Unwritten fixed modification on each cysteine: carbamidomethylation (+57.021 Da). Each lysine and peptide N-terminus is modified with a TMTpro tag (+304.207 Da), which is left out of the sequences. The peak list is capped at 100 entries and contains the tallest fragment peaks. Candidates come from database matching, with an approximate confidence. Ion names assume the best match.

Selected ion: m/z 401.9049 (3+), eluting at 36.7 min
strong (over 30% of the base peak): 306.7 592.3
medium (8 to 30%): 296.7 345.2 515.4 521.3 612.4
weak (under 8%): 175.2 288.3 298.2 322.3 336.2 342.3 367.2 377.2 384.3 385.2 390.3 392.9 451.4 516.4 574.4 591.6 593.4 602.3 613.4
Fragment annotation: 175.2 (y1 +R), 515.4 (y4 +LNI), 612.4 (y5 +P), 306.7 (y5++), 342.3 (y6++ +A), 521.3 (b2 +TD), 592.3 (b3 +A), 296.7 (b3++), 345.2 (b4++ +P), 385.2 (y3-NH3), 336.2 (b4-H2O++), 516.4 (y4 M+1), 593.4 (b3 M+1), 613.4 (y5 M+1)
Peptide matches:
- TDAPLNIR (prob. 99%)
Calculated monoisotopic mass: 1202.6944 Da | Mass error: -1.2 ppm | Bond coverage: 4 of 7 | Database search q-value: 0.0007 | Organism: Homo sapiens | Precursor neutral mass: 1202.693 Da

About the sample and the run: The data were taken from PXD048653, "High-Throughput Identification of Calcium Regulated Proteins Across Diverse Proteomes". Biological source: Homo sapiens. HEK293T lysate mixed with EGTA, CaCl2, MgCl2 or both, heated 42-62 °C, soluble fraction collected; reduced, alkylated, SP3 cleanup, LysC/trypsin digestion, TMTpro labelling, fractionation; Orbitrap Eclipse LC-MS/MS. Experimental condition: strain: HEK293T; material: cell lysate, soluble fraction after heating; treatment: thermal gradient 42-62 °C (PISA); fraction: 2. The enzyme used for digestion was trypsin. Acquisition: CID on Orbitrap Eclipse. Fragments were measured at unit resolution, so match them within 0.5 m/z.